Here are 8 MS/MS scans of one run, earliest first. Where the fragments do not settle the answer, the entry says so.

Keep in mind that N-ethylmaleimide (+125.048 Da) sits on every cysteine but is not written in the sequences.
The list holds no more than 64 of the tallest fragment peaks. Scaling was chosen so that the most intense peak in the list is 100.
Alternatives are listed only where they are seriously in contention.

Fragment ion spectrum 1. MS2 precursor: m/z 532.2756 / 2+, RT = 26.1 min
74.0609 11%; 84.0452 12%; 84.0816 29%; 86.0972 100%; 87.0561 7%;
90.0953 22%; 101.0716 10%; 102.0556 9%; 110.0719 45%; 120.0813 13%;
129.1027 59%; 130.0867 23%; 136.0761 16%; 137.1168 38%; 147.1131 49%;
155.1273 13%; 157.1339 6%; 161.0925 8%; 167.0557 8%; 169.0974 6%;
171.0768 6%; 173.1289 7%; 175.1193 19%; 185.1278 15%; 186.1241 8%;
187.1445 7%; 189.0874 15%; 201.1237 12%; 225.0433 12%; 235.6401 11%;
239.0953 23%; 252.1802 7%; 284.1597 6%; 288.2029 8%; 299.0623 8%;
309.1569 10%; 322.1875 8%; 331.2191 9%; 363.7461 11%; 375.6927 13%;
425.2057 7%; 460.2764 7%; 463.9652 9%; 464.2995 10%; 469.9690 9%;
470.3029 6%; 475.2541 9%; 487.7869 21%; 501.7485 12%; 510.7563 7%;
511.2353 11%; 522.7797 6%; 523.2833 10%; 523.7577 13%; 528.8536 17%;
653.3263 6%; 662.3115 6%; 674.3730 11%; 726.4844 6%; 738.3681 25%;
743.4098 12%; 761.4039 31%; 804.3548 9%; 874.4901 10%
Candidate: [+26.0157]-NGKYDEAIK
ID confidence: 0.50
Alternative assignments: something else, probability 0.50
Peak assignments:
ion	m/z
y1+	147.1131
y4+	460.2764
y6+	738.3681
b7+	804.3548
y1-H2O+	129.1027
y1-NH3+	130.0867
b3-NH3+	309.1569
precursor-NH3++	523.7577
imm. E-H2O	84.0452
imm. K-NH3	84.0816
imm. L/I	86.0972
imm. N	87.0561
imm. E	102.0556
imm. Y	136.0761

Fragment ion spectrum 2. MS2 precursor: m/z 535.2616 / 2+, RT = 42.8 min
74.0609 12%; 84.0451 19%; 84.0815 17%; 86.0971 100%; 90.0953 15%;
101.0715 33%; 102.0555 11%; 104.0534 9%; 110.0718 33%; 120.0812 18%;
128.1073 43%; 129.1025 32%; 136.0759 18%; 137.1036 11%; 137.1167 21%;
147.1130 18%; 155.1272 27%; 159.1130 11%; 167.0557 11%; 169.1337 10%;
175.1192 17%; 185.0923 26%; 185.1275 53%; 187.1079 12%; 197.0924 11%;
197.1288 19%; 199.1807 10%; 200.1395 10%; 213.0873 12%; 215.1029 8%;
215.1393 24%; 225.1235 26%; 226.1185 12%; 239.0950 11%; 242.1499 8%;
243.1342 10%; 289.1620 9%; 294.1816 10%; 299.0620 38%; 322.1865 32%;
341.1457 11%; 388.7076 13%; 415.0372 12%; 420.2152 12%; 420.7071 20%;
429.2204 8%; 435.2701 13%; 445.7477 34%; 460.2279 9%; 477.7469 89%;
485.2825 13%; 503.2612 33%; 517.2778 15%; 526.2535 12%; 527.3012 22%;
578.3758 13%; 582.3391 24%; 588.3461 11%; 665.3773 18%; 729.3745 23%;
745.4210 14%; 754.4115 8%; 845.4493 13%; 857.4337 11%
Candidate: DPQM[+15.9949]FIHR[+10.0083]
ID confidence: 0.99
PTMs: oxidation on M4 and a heavy SILAC label on R8
Theoretical neutral mass: 1068.5050 Da
Precursor mass error: +3.4 ppm
Cleavages seen: 7 of 7
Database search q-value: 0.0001
Peak assignments:
ion	m/z
y1+	185.1275
y2+	322.1865
y3+	435.2701
y4+	582.3391
y5+	729.3745
y6+	857.4337
y6++	429.2204
y7++	477.7469
b2+	213.0873
b3+	341.1457
y5-CH4SO+	665.3773
y6-NH3++	420.7071
y7-CH4SO++	445.7477
a2+	185.0923
precursor-CH4SO++	503.2612
precursor-H2O++	526.2535
imm. Q-NH3	84.0451
imm. L/I	86.0971
imm. Q	101.0715
imm. M	104.0534
imm. H	110.0718
imm. F	120.0812

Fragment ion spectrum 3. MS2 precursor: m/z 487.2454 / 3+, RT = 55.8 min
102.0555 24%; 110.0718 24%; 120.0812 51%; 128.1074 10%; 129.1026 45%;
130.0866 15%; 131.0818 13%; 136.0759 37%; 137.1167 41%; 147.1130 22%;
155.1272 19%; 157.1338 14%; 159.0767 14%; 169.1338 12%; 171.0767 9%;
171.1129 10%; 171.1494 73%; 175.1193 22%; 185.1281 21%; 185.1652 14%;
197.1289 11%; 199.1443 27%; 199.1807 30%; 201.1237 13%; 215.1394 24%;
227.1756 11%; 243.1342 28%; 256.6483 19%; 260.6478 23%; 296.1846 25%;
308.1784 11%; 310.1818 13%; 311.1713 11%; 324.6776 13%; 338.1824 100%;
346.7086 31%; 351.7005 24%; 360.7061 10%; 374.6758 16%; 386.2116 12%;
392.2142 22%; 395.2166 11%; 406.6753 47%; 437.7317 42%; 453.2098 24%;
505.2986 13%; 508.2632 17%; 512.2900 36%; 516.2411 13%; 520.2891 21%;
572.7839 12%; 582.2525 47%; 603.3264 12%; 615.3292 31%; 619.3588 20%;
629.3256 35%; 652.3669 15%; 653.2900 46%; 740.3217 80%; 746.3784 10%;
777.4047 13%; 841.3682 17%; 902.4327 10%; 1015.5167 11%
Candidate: [+26.0157]-HKLDVTSAEDYR
ID confidence: 0.75
Alternative assignments: something else, probability 0.25
Peak assignments:
ion	m/z
y1+	175.1193
y2+	338.1824
y3+	453.2098
y4+	582.2525
y5+	653.2900
y6+	740.3217
y7+	841.3682
b4+	520.2891
b4++	260.6478
b5+	619.3588
b5++	310.1818
b6++	360.7061
b6-H2O++	351.7005
b7-H2O++	395.2166
imm. E	102.0555
imm. H	110.0718
imm. Y	136.0759

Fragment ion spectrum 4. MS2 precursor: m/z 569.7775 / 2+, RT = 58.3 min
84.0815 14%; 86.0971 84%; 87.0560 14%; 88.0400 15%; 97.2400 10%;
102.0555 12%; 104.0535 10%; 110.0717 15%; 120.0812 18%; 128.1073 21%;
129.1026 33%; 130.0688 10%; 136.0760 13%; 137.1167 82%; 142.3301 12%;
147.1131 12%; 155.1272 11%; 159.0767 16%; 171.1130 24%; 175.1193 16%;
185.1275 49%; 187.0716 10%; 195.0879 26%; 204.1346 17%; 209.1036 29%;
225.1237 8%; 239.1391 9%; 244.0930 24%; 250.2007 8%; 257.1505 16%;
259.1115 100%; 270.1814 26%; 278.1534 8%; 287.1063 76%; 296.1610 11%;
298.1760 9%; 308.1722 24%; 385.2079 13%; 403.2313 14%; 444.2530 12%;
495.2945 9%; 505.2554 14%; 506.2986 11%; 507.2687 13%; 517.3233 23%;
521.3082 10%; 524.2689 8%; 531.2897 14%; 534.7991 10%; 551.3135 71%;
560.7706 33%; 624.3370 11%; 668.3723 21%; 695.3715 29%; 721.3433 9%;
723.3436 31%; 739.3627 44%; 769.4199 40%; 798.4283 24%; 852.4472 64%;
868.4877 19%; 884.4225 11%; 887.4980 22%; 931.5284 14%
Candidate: [+26.0157]-EMIDEYKGK
ID confidence: 0.65
Alternative assignments: something else, probability 0.35
Peak assignments:
ion	m/z
y1+	147.1131
y2+	204.1346
y4+	495.2945
y5+	624.3370
y6+	739.3627
y7+	852.4472
b2+	287.1063
y1-H2O+	129.1026
a2+	259.1115
precursor-H2O++	560.7706
imm. K-NH3	84.0815
imm. L/I	86.0971
imm. D	88.0400
imm. E	102.0555
imm. M	104.0535
imm. Y	136.0760

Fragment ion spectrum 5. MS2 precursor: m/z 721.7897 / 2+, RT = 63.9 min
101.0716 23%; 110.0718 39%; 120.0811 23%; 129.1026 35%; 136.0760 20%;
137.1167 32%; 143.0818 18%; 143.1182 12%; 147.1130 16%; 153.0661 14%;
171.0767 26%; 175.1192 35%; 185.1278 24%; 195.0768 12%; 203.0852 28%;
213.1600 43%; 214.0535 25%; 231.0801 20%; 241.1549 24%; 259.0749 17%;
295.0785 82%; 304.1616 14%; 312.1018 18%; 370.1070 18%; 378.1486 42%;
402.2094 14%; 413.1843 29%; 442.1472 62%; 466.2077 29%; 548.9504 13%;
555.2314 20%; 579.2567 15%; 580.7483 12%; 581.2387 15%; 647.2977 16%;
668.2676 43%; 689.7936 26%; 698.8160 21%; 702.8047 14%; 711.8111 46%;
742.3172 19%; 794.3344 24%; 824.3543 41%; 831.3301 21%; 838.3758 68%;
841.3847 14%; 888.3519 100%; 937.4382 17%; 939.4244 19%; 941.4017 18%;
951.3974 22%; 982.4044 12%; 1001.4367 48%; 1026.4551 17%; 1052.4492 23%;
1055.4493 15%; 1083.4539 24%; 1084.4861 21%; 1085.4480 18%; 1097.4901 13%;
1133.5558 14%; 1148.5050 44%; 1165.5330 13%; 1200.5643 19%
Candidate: MM[+31.9898]FLGYSDGSM[+15.9949]R
ID confidence: 0.55
Alternative assignments: M[+31.9898]MFLGYSDGSM[+15.9949]R, probability 0.35
Positional isomers that this scan does not fully resolve.
Peak assignments under the best match:
ion	m/z
y1+	175.1192
y4+	466.2077
y5+	581.2387
y6+	668.2676
y7+	831.3301
y8+	888.3519
y9+	1001.4367
y10+	1148.5050
b2+	295.0785
b3+	442.1472
b4+	555.2314
y4-CH4SO+	402.2094
y8-CH4SO+	824.3543
y9-CH4SO+	937.4382
precursor-CH4SO++	689.7936
imm. F	120.0811
imm. Y	136.0760

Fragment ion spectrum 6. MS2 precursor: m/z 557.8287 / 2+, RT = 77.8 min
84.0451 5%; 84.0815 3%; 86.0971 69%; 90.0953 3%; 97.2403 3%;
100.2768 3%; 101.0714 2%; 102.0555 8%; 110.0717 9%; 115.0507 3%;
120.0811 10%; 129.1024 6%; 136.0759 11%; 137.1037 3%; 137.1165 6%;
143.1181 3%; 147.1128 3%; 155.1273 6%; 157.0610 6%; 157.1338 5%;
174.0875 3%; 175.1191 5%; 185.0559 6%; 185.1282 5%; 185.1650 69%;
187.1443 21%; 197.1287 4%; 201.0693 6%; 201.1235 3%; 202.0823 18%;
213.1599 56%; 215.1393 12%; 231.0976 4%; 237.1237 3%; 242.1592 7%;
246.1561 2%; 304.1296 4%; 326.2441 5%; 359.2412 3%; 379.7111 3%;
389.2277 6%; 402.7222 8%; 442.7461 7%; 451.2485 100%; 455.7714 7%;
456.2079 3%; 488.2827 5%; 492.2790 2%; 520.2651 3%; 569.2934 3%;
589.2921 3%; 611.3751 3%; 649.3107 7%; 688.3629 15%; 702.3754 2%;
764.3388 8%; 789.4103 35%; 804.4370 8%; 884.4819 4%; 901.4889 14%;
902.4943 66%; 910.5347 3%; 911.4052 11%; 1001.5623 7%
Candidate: IVLTQ[+0.9840]AELAR
ID confidence: 0.98
PTMs: deamidation on Q5
Theoretical neutral mass: 1113.6394 Da
Precursor mass error: +3.1 ppm
Cleavages seen: 8 of 9
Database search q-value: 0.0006
Peak assignments:
ion	m/z
y1+	175.1191
y2+	246.1561
y3+	359.2412
y4+	488.2827
y6+	688.3629
y7+	789.4103
y8+	902.4943
y9+	1001.5623
b2+	213.1599
b3+	326.2441
y8-H2O+	884.4819
y8-H2O++	442.7461
y9-H2O++	492.2790
a2+	185.1650
int LA-CO	157.1338
int LA	185.1282
int LT-CO	187.1443
int LT-H2O	197.1287
int LT	215.1393
int TQ[+0.9840]	231.0976
imm. E-H2O	84.0451
imm. L/I	86.0971
imm. E	102.0555

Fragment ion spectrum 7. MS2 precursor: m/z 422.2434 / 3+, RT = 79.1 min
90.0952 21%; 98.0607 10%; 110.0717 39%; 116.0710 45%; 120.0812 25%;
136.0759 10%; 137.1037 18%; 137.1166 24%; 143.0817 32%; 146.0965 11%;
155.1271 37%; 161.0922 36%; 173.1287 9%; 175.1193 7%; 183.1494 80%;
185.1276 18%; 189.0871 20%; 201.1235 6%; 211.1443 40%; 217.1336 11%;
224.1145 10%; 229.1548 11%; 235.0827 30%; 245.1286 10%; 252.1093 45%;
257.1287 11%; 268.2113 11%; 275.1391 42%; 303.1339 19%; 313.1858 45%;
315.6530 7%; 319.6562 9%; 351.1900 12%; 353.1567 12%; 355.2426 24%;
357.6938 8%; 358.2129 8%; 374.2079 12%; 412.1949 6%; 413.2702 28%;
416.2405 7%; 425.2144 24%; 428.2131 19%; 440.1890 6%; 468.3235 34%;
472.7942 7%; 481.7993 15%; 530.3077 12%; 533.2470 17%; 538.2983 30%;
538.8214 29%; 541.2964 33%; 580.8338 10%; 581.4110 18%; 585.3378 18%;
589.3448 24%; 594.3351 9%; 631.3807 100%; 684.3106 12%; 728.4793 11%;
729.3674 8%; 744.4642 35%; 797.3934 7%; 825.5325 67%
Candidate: STNHPFLISLK[+8.0142]
ID confidence: 0.99
PTMs: a heavy SILAC label on K11
Theoretical neutral mass: 1263.7067 Da
Precursor mass error: +1.3 ppm
Cleavages seen: 10 of 10
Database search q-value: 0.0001
Peak assignments:
ion	m/z
y1+	155.1271
y2+	268.2113
y3+	355.2426
y4+	468.3235
y5+	581.4110
y6+	728.4793
y7+	825.5325
y7++	413.2702
y8++	481.7993
y9++	538.8214
y10++	589.3448
b2+	189.0871
b3+	303.1339
b4+	440.1890
b6+	684.3106
b7+	797.3934
y1-H2O+	137.1166
y8-H2O++	472.7942
y9-NH3++	530.3077
y10-NH3++	580.8338
a2+	161.0922
a4+	412.1949
precursor-H2O+++	416.2405
int TNH	353.1567
int PFL	358.2129
imm. H	110.0717
imm. F	120.0812

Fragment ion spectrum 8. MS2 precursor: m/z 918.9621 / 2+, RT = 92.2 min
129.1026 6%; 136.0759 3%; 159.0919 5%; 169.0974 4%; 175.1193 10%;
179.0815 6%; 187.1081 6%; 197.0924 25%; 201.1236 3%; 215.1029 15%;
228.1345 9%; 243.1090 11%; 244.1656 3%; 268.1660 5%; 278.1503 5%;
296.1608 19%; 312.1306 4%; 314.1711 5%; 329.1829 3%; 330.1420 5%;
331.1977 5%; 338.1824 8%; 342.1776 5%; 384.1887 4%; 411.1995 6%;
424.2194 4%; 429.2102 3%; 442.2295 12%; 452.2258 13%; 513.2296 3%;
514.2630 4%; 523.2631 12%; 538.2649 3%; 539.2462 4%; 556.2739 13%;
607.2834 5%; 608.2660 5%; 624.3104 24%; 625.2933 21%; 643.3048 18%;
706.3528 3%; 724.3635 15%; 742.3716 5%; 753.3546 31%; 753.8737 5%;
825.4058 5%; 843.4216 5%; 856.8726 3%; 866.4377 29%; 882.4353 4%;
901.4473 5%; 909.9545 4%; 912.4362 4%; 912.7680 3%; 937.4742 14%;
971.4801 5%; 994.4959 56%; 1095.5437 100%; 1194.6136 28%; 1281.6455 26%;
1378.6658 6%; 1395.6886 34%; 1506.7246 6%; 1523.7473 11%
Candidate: [+42.0106]-ATVQNSVTGALETANYR
ID confidence: 0.80
Alternative assignments: something else, probability 0.20
Peak assignments:
ion	m/z
y1+	175.1193
y2+	338.1824
y3+	452.2258
y4+	523.2631
y5+	624.3104
y6+	753.3546
y7+	866.4377
y8+	937.4742
y9+	994.4959
y10+	1095.5437
y11+	1194.6136
y12+	1281.6455
y13+	1395.6886
y14+	1523.7473
b2+	215.1029
b3+	314.1711
b4+	442.2295
b5+	556.2739
b6+	643.3048
b7+	742.3716
b8+	843.4216
b10+	971.4801
y5-NH3+	607.2834
y13-NH3+	1378.6658
y14-NH3+	1506.7246
b2-H2O+	197.0924
b3-H2O+	296.1608
b4-H2O+	424.2194
b5-H2O+	538.2649
b5-NH3+	539.2462
b6-H2O+	625.2933
b7-H2O+	724.3635
b8-H2O+	825.4058
b9-H2O+	882.4353
a2+	187.1081
precursor-H2O++	909.9545
int TV	201.1236
int VQ	228.1345
int QN	243.1090
int QNS-H2O	312.1306
int TVQ	329.1829
int QNS	330.1420
int VQN	342.1776
int VQNS	429.2102
imm. Y	136.0759

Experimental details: The biological material was derived from Drosophila melanogaster. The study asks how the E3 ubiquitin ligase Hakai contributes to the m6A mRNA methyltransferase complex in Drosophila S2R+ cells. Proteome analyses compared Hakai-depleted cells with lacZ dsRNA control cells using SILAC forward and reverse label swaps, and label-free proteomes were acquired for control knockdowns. The digesting enzyme was trypsin. Measured on Q Exactive Plus (HCD).